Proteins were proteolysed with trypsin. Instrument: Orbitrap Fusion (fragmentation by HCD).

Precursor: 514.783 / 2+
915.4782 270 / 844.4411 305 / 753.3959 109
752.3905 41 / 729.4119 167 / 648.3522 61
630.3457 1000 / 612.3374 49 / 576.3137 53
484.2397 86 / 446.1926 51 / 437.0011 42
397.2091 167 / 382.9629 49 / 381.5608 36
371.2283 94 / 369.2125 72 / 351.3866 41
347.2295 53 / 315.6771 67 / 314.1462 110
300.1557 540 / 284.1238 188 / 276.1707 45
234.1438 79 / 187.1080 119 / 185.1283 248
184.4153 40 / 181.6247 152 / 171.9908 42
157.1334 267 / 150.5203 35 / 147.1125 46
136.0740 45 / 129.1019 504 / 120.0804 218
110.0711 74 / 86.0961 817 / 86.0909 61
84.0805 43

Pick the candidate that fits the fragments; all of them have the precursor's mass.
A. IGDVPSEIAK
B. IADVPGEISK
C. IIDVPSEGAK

The peptide is IADVPGEISK (B). Number of matched b and y ions: 2 for A, 10 for B and 2 for C.

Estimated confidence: near certain, 99%
Annotated peaks: 630.3457 [y6], 86.0961 [imm(L/I)], 300.1557 [b3], 129.1019 [y1-H2O], 844.4411 [y8], 915.4782 [y9], 157.1334 [a2], 185.1283 [b2], 284.1238 [PGE internal], 729.4119 [y7], 397.2091 [PGEI internal], 484.2397 [PGEIS internal], 234.1438 [y2], 315.6771 [y6^2], 347.2295 [y3], 612.3374 [y6-H2O], 147.1125 [y1], 84.0805 [imm(K-NH3)]